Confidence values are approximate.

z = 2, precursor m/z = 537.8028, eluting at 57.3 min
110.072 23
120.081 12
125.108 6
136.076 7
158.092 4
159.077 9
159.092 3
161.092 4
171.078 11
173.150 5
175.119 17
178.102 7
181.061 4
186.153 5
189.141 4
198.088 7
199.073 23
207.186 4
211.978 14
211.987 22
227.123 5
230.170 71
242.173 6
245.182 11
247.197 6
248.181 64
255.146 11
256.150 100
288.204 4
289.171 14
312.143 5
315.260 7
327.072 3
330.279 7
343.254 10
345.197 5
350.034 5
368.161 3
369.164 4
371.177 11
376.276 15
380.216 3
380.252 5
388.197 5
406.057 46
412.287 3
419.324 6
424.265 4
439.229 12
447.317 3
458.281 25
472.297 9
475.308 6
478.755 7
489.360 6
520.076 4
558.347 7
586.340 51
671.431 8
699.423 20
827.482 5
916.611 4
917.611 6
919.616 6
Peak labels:
- y2, 161.092
- cleaved tag, 230.170
- a1, 315.260
- b1, 343.254
- b2, 458.281
- a3, 558.347
- b3, 586.340
- a4, 671.431
- b4, 699.423
- b5, 827.482
Best candidate: (tmt)-LDQLQSAA
ID confidence: 0.98
Close rivals: none
Modified residues: a TMT 6/10/11-plex tag on the N-terminus; Monoisotopic mass: 1073.5920 Da; Matched intensity: 26%; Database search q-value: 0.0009; From protein: NAD(P)H-quinone oxidoreductase subunit O (ndhO, Q8GIT3); Protein positions: 65-72; Organism: Synechococcus elongatus; Order not fixed by the main ion series: none

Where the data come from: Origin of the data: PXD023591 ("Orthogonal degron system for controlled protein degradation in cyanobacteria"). This one is from Synechococcus elongatus PCC 7942 = FACHB-805. Experimental condition: strain: PCC 7942; method: TMT labelling, nanoLC-MS/MS Q Exactive HF-X, HCD DDA; mixed conditions: uninduced, 2 h induced, 4 h induced degron system (3 replicates each). The protease here was trypsin.